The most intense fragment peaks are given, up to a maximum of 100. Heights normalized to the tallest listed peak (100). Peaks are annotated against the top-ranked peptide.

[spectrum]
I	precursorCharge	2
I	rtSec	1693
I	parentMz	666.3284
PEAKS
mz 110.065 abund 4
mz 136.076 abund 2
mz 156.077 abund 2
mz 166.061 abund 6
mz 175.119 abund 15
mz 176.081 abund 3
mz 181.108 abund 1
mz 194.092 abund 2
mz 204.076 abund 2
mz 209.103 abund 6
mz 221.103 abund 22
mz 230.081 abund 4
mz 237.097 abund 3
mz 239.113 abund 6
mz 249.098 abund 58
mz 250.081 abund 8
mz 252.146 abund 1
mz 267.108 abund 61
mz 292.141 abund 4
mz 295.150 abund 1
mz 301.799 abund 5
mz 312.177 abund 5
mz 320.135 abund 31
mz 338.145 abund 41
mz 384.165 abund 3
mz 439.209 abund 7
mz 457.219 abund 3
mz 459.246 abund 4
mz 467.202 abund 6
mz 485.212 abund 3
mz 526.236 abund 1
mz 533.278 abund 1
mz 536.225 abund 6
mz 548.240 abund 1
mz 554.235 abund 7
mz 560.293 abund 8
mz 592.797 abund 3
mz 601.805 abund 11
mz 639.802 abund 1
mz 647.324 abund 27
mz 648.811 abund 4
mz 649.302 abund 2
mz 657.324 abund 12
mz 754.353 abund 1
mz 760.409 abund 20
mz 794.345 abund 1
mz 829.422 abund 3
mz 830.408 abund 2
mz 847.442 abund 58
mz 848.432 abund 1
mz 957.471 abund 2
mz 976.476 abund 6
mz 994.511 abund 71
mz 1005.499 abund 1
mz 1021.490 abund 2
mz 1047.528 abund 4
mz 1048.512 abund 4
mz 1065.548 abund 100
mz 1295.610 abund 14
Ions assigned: 175.12 y1; 312.18 y2; 459.25 y3; 560.29 y4; 647.32 y5; 760.41 y6; 847.44 y7; 994.51 y8; 1065.55 y9; 533.28 y9 2+; 601.81 y10 2+; 267.11 b2; 338.15 b3; 485.21 b4; 295.15 y2-NH3; 830.41 y7-NH3; 1047.53 y9-H2O; 1048.51 y9-NH3; 592.80 y10-H2O 2+; 249.10 b2-H2O; 320.14 b3-H2O; 467.20 b4-H2O; 554.24 b5-H2O; 754.35 b7-H2O; 239.11 a2; 457.22 a4; 657.32 precursor-H2O 2+; 181.11 int(HA-CO); 209.10 int(HA)
Best match: EHAFSLSTFHR
Est. probability: 0.99
Mods: none; Calculated monoisotopic mass: 1330.6418 Da; Error: +0.3 ppm; Bond coverage: 10 of 10; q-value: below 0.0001; Taxon: Sordaria macrospora

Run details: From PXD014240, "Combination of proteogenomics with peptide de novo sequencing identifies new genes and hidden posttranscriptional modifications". Source species: Sordaria macrospora. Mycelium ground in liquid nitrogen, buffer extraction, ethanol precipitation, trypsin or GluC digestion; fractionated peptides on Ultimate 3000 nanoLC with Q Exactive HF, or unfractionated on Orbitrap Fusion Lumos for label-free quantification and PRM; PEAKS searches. Sample details: strain: R19027 (wild type); genotype: wild type; genome: PRJNA391581; material: mycelium; time: 7 days; medium: BMM liquid medium; method: trypsin digestion, pH 8. The peptides result from digestion with trypsin.